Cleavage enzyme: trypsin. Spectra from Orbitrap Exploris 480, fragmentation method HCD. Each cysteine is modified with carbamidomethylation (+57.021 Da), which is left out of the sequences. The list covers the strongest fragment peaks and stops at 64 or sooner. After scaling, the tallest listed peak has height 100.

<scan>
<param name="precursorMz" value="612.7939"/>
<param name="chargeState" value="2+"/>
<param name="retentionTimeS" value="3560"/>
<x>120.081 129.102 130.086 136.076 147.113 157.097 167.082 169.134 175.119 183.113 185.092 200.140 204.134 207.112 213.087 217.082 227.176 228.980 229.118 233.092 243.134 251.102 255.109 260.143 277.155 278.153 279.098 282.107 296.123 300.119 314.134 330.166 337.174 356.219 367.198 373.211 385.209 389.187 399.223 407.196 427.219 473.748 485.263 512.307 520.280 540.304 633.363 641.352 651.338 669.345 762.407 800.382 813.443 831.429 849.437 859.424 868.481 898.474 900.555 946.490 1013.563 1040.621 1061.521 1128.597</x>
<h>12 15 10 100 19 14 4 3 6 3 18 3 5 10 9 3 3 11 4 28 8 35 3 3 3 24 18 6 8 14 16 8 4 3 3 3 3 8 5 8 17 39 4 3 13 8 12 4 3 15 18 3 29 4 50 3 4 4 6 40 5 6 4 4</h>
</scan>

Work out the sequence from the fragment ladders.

The neutral mass of the precursor (m/z 612.7939, 2+) is 1223.573 Da.

We read the y series from the C-terminus, starting from water plus a proton (19.018):
y1 147.113: +128.095 = K
y2 278.153: +131.040 = M
y3 407.196: +129.043 = E
y4 520.280: +113.084 = L/I
y5 633.363: +113.083 = L/I
y6 762.407: +129.044 = E
y7 849.437: +87.030 = S
y8 946.490: +97.053 = P
y9 1061.521: +115.031 = D
From the last y ion to the intact peptide (MH+): 163.06 = Y

Match = YDPSELLEMK, mass (calc.) = 1223.574 Da. The ladders do not distinguish L from I.

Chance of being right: 0.99
Fragment annotation:
imm(Y) 136.076
y7+ 849.437
y8+ 946.490
y8++ 473.748
a2+ 251.102
y2+ 278.153
y1+ 147.113
PS internal 185.092
y6+ 762.407
b2+ 279.098
PSEL internal 427.219
PSE internal 314.134
PSELLE internal 669.345
y1-H2O+ 129.102
PS-CO internal 157.097
DPS internal 300.119
y4+ 520.280
y5+ 633.363
y1-NH3+ 130.086
DP internal 213.087
PSELL internal 540.304
SEL internal 330.166
PSE-H2O internal 296.123
y3+ 407.196
EL internal 243.134
y3-H2O+ 389.187
DPS-H2O internal 282.107
y9+ 1061.521
y7-H2O+ 831.429
ELLE internal 485.263
PS-H2O internal 167.082
SE internal 217.082
b7-H2O+ 800.382
LL internal 227.176
ELL internal 356.219
y2-H2O+ 260.143